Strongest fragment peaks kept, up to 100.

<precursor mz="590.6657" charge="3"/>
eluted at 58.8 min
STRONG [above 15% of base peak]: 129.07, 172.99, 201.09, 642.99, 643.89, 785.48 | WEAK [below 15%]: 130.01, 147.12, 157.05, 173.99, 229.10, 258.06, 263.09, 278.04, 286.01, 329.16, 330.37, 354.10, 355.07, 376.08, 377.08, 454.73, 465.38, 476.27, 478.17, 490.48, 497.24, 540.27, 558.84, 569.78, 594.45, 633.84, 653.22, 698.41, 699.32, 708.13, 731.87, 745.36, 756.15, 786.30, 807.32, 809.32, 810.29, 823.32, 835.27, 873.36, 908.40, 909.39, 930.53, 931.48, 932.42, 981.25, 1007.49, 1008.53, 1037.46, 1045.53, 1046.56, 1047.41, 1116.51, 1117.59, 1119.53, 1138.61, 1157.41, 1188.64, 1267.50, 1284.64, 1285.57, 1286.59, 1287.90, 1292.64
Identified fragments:
147.12 y1
278.04 y2
476.27 y4
745.36 y7
930.53 y9
1045.53 y10
1116.51 y11
558.84 y11++
594.45 y12++
1284.64 y13
642.99 y13++
785.48 y16++
201.09 b2
258.06 b3
129.07 y1-H2O
698.41 y14-H2O++
172.99 a2
329.16 a4
931.48 y9 isotope
1046.56 y10 isotope
1117.59 y11 isotope
1285.57 y13 isotope
Call: TVGVEPAADGKGVIVVMK
P(correct): 0.99
Modified residues: none
Molecular formula: C78H136N20O24S
Precursor mass error: -0.2 ppm
Residues the ladder does not order: T1-V2, V4-E5, G10-K11, G12-I14

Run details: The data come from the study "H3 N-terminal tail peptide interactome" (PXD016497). In terms of species, the sample is from Xenopus laevis. Experimental condition: material: egg extract; extract: biotinylated H3.3 N-terminal tail peptide pull-down, streptavidin beads. Peptides were generated by digestion with trypsin. Instrument = Orbitrap Fusion; fragmentation = HCD. Fragment masses are of low resolution, good to about 0.5 m/z.